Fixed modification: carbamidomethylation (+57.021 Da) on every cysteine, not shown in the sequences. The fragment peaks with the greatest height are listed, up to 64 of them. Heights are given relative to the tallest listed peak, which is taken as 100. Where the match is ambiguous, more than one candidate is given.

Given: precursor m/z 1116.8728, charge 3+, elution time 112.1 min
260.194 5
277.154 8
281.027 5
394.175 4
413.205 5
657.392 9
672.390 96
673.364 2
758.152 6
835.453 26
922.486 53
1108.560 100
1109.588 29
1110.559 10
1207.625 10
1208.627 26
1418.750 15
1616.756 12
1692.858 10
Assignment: YLIGPIYSEGGPAVEDADM(ox)FVWSYPSEVLK, high, 90%
Molecular formula: C156H226N32O48S
Calculated mass: 3347.5948 Da
Precursor mass error: +0.5 ppm
Share of listed intensity explained: 75%
Species: Sordaria macrospora
Order not shown by the fragments: Y1-L2, I3-I6, Y7-A17, D18-F20, P25-V28, L29-K30
Peak identities: y9 (1108.56), y6 (672.39), y8 (922.49), y7 (835.45), y13 (1616.76), y10 (1207.63), b6 (657.39), b2 (277.15), y2 (260.19), internal M(ox)FV (394.18)

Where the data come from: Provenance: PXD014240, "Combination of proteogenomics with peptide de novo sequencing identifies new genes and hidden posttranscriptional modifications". The specimen is from Sordaria macrospora. Sample details: strain: R19027 (wild type); genotype: wild type; genome: PRJNA391581; material: mycelium; time: 7 days; medium: BMM liquid medium; method: trypsin digestion, pH 8. Cleaved with trypsin.